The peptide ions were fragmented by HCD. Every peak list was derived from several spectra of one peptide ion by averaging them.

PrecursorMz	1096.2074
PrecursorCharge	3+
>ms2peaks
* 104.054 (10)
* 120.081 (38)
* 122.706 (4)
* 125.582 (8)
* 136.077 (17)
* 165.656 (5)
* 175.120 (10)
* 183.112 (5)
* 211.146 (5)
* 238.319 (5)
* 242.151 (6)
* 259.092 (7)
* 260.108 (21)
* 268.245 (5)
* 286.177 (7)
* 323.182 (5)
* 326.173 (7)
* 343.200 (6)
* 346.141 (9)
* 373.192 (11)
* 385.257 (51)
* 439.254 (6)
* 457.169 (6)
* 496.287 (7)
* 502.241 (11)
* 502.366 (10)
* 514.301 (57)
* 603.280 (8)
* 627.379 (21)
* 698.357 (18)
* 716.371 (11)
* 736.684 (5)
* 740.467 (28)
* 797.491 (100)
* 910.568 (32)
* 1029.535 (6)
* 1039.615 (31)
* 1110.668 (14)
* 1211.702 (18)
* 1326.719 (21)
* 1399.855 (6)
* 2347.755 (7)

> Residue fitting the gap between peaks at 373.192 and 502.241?
Gap of 129.049 observed, consistent with residue mass 129.043 for glutamate (E).

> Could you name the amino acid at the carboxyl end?
It is arginine (R).

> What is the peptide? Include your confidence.
1. MQLETIIEAYEEFSEFDTAEIGLIEPLR (very high)

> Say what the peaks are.
104.054 imm(M)
120.081 imm(F)
136.077 imm(Y)
175.120 y1
211.146 int. PL
242.151 int. QL
259.092 int. EE
260.108 b2
373.192 b3
385.257 y3
496.287 y4-H2O
502.241 b4
514.301 y4
603.280 b5
627.379 y5
698.357 b6-H2O
716.371 b6
740.467 y6
797.491 y7
910.568 y8
1029.535 b9
1039.615 y9
1110.668 y10
1211.702 y11
1326.719 y12